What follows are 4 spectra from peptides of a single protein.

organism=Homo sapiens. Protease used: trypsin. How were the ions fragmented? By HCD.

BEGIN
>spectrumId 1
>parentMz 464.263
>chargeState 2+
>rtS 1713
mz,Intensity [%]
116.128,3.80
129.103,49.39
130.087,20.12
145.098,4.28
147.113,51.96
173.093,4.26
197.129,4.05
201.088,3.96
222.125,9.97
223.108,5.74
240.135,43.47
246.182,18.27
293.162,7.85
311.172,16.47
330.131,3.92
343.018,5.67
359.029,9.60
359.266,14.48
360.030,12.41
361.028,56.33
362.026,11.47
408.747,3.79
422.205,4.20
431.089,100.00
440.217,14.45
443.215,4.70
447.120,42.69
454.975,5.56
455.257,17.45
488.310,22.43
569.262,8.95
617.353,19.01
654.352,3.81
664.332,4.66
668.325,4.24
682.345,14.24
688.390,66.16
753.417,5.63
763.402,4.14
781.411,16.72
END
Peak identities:
  147.11 y1+ +K
  246.18 y2+ +V
  359.27 y3+ +L
  488.31 y4+ +E
  617.35 y5+ +E
  688.39 y6+ +A
  408.75 y7++ +K
  240.14 b2+ +[-17.0265]-QK
  311.17 b3+ +A
  440.22 b4+ +E
  569.26 b5+ +E
  682.35 b6+ +L
  781.41 b7+ +V
  129.10 y1-H2O+
  130.09 y1-NH3+
  222.13 b2-H2O+
  223.11 b2-NH3+
  293.16 b3-H2O+
  422.21 b4-H2O+
  664.33 b6-H2O+
  763.40 b7-H2O+
  654.35 a6+
  753.42 a7+
  455.26 parent-H2O++
  173.09 internal AE-CO
  201.09 internal AE
  330.13 internal AEE
  443.22 internal AEEL
Shortlist:
1. [-17.0265]-QKAEELVK (99%)

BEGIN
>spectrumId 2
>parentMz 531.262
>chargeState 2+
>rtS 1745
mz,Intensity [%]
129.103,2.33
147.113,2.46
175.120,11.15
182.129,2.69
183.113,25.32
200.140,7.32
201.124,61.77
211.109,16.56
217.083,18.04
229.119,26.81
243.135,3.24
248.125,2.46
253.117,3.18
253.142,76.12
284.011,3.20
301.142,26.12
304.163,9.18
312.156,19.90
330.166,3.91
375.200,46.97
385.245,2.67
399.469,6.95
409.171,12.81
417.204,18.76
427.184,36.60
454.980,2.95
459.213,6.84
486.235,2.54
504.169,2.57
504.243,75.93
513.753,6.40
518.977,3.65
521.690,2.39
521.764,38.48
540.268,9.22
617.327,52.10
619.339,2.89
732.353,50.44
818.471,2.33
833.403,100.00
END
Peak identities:
  175.12 y1+ +R
  304.16 y2+ +E
  375.20 y3+ +A
  504.24 y4+ +E
  617.33 y5+ +L
  732.35 y6+ +D
  833.40 y7+ +T
  417.20 y7++
  229.12 b2+ +Q[+0.9840]V
  330.17 b3+ +T
  486.24 y4-H2O+
  211.11 b2-H2O+
  312.16 b3-H2O+
  427.18 b4-H2O+
  540.27 b5-H2O+
  201.12 a2+
  217.08 internal TD
  243.14 internal LE
  459.21 internal TDLE
Shortlist:
1. Q[+0.9840]VTDLEAER (99%)

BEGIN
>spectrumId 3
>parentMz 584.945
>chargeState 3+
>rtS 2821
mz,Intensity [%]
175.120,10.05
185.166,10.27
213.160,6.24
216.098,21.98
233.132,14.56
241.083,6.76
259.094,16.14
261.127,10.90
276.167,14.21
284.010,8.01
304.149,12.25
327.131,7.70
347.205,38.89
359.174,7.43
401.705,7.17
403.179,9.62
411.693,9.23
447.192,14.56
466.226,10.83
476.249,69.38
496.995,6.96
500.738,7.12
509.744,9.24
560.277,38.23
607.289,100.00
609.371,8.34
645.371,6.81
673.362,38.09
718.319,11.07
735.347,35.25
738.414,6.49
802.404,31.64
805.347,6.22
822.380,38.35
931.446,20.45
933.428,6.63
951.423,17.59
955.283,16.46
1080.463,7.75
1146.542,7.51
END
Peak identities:
  175.12 y1+ +R
  276.17 y2+ +T
  347.21 y3+ +A
  476.25 y4+ +E
  607.29 y5+ +M
  304.15 y5++
  735.35 y6+ +Q
  822.38 y7+ +S
  411.69 y7++
  951.42 y8+ +E
  1080.46 y9+ +E
  261.13 b2+ +M[+15.9949]L
  447.19 b4+ +GE
  560.28 b5+ +L
  673.36 b6+ +L
  802.40 b7+ +E
  931.45 b8+ +E
  1146.54 b10+ +SQ
  718.32 y6-NH3+
  359.17 y6-H2O++
  805.35 y7-NH3+
  403.18 y7-NH3++
  233.13 a2+
  216.10 internal SQ
  241.08 internal EE-H2O
  259.09 internal EE
Shortlist:
1. M[+15.9949]LGELLEESQMEATR (99%)

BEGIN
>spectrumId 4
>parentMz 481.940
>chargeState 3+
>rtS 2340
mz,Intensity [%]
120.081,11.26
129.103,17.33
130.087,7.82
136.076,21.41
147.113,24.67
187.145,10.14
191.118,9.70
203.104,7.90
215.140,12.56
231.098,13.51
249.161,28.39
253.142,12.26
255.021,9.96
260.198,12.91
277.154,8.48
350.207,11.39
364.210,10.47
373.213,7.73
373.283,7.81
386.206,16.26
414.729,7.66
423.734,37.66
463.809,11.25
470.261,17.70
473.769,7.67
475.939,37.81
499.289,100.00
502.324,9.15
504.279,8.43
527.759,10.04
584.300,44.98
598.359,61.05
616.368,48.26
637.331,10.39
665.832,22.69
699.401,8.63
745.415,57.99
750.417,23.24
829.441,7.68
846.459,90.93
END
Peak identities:
  147.11 y1+ +K
  260.20 y2+ +L
  373.28 y3+ +L
  187.15 y3++
  502.32 y4+ +E
  616.37 y5+ +N
  745.42 y6+ +Q[+0.9840]
  373.21 y6++
  846.46 y7+ +T
  423.73 y7++
  386.21 b3+ +KQE
  499.29 b4+ +L
  598.36 b5+ +V
  699.40 b6+ +T
  350.21 b6++
  414.73 b7++ +Q[+0.9840]
  129.10 y1-H2O+
  130.09 y1-NH3+
  829.44 y7-NH3+
  527.76 b9-NH3++
  584.30 b10-NH3++
  475.94 parent-H2O+++
  203.10 internal TQ[+0.9840]-CO
  231.10 internal TQ[+0.9840]
  470.26 internal QELV
Shortlist:
1. KQELVTQ[+0.9840]NELLK (98%)

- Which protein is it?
  TNFAIP3-interacting protein 1 (TNIP1, Q15025).

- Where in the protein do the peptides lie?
  MLGELLEESQMEATR (44-58), QKAEELVK (61-68), QVTDLEAER (348-356), KQELVTQNELLK (452-463).

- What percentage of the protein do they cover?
  A total of 44 of 636 residues (7%).